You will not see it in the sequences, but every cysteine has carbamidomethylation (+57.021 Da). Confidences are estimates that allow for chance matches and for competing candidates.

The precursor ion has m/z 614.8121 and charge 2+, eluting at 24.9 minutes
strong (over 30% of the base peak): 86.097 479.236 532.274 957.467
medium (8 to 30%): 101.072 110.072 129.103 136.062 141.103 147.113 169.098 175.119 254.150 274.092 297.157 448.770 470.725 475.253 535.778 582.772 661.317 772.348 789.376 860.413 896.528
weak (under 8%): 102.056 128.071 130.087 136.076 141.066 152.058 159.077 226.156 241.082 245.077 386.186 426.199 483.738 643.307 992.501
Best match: GTLPAQEGPSGSK (99%)
Modifications: none
Molecular formula: C51H85N15O20
Calculated mass: 1227.6095 Da
Precursor error: +0.1 ppm
Share of listed intensity explained: 83%
Cleavages seen: 8 of 12
Stretches of unproven order: G1-T2, P9-S12
Marked peaks:
m/z 86.097: immonium L/I
m/z 101.072: immonium Q
m/z 102.056: immonium E
m/z 129.103: y(1)-H2O
m/z 130.087: y(1)-NH3
m/z 141.066: b(2)-H2O
m/z 141.103: internal PA-CO
m/z 147.113: y(1)
m/z 159.077: b(2)
m/z 169.098: internal PA
m/z 254.150: b(3)-H2O
m/z 297.157: internal PAQ
m/z 386.186: y(8)-H2O++
m/z 426.199: internal PAQE
m/z 470.725: y(10)-NH3++
m/z 475.253: y(5)
m/z 479.236: y(10)++
m/z 532.274: y(6)
m/z 535.778: y(11)++
m/z 643.307: y(7)-H2O
m/z 661.317: y(7)
m/z 772.348: y(8)-NH3
m/z 789.376: y(8)
m/z 860.413: y(9)
m/z 957.467: y(10)

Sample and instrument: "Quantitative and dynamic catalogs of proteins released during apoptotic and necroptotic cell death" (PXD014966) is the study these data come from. Source species: Homo sapiens. Conditions of this sample: time: 7 h; method: label-free. Protease for the digest: trypsin. The method of fragmentation was HCD.